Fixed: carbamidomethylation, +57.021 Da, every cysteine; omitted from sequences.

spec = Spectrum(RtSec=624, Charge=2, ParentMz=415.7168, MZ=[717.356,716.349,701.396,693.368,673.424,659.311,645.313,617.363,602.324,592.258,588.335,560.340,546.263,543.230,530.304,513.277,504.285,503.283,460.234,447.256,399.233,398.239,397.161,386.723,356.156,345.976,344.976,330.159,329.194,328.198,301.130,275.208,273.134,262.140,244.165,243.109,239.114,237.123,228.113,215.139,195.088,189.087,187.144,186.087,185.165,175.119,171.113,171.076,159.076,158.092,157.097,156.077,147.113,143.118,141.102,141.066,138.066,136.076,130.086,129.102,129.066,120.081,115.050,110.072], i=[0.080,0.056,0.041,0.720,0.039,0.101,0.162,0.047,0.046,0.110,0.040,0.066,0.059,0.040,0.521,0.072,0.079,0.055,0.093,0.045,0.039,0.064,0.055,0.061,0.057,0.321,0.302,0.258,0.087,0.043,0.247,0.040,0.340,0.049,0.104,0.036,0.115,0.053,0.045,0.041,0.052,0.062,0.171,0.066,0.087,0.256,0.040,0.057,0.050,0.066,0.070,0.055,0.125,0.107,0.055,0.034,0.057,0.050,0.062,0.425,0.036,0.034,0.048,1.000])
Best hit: HYNAGIR [0.95]
Mods: none
Elemental formula: C36H55N13O10
Share of listed intensity explained: 47%
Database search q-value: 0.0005
From protein: Pre-rRNA-processing protein (A0A0F7SRI0)
Location: 75-81
Measured neutral mass: 829.419 Da
Peaks accounted for:
- immonium H, 110.072
- AG internal, 129.066
- immonium Y, 136.076
- GI-CO internal, 143.118
- y1-NH3, 158.092
- GI internal, 171.113
- y1, 175.119
- NA internal, 186.087
- NAG internal, 243.109
- a2, 273.134
- b2, 301.130
- y3-NH3, 328.198
- b3-H2O, 397.161
- y4-NH3, 399.233
- y5-NH3, 513.277
- y5, 530.304
- b5, 543.230
- y6, 693.368

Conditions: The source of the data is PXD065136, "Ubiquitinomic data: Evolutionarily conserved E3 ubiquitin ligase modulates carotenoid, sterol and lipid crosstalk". Organism(s): Phaffia rhodozyma. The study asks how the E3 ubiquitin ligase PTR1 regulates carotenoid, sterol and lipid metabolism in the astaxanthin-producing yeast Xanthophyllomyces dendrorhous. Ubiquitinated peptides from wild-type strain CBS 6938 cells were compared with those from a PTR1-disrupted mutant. Sample conditions: strain: CBS 6938; material: cells; time: 12 h culture; extract: K-ε-GG ubiquitin remnant peptide enrichment. Digestion enzyme: trypsin. Recorded with HCD fragmentation (instrument: Q Exactive HF-X).